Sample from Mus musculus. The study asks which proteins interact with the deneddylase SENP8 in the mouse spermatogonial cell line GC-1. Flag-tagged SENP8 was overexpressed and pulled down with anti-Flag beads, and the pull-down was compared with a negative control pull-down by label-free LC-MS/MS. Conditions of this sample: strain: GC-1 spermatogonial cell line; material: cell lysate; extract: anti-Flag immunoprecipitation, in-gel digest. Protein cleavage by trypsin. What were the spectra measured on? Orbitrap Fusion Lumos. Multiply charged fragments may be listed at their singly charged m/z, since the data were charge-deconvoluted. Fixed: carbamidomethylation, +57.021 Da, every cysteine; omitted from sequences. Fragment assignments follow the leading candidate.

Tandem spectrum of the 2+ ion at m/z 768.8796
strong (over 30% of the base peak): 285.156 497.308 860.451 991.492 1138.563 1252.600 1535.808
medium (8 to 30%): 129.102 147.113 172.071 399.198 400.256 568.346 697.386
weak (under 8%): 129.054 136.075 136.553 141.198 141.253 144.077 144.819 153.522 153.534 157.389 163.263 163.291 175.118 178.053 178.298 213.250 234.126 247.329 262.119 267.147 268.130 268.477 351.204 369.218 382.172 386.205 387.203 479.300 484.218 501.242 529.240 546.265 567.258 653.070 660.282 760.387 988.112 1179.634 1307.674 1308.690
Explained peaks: 497.308 = y5 | 1252.600 = y11 | 860.451 = y8 | 991.492 = y9 | 1138.563 = y10 | 285.156 = b3 | 172.071 = b2 | 568.346 = y6 | 697.386 = y7 | 399.198 = b4 | 129.102 = y1-18 | 400.256 = y4 | 147.113 = y1 | 546.265 = b5 | 529.240 = b5-17 | 351.204 = internal PPGV | 262.119 = internal NF | 382.172 = b4-17 | 268.130 = b3-17 | 660.282 = b6-17 | 136.075 = Imm-Y | 234.126 = internal NF-28 | 267.147 = b3-18 | 144.077 = a2
Hits:
#1 NGLNFMYEAPPGVK 0.99
Mods: none
Elemental formula: C70H105N17O20S
Matched intensity: 69%
Bonds covered: 10 of 13
Organism: Mus musculus
Order taken from the database: N1-G2, P11-V13